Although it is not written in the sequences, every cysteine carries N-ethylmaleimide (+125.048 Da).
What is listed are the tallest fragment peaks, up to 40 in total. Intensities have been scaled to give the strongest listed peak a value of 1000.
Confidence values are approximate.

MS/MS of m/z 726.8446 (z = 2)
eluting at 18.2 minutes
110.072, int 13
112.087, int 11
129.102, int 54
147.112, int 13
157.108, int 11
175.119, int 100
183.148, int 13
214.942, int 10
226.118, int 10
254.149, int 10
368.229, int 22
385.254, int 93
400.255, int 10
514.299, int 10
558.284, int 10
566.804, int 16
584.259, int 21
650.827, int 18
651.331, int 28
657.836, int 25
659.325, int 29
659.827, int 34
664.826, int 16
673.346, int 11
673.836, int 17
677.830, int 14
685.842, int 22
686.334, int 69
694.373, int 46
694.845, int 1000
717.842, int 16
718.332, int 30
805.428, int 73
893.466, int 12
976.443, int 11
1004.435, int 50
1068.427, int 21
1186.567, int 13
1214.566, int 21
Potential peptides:
* [Acetyl]-M[Oxidation]MNGRPGHEPLR, 55%
* [Acetyl]-MM[Oxidation]NGRPGHEPLR, 35%
The peaks do not settle the modification site.
Measured neutral mass: 1451.675 Da
Ion assignments (first sequence):
- imm. H, 110.072
- imm. R-NH3, 112.087
- y1-H2O, 157.108
- y1, 175.119
- y3-NH3, 368.229
- y3, 385.254
- y4, 514.299
- y10-NH3²⁺, 558.284
- y10²⁺, 566.804
- b5-CH4SO, 584.259
- prec-CH4SO²⁺, 694.845
- prec-H2O²⁺, 717.842
- prec-NH3²⁺, 718.332
- y7, 805.428
- b9-CH4SO, 1004.435
- b9, 1068.427
- b11-CH4SO, 1214.566

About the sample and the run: The sample was sourced from Rattus norvegicus. Sample details: material: cardiac mitochondria; treatment: ex vivo ischemia-reperfusion; medium: hyperglycemic Krebs-Henseleit buffer. Protein digestion was performed with trypsin. Run on Q Exactive HF.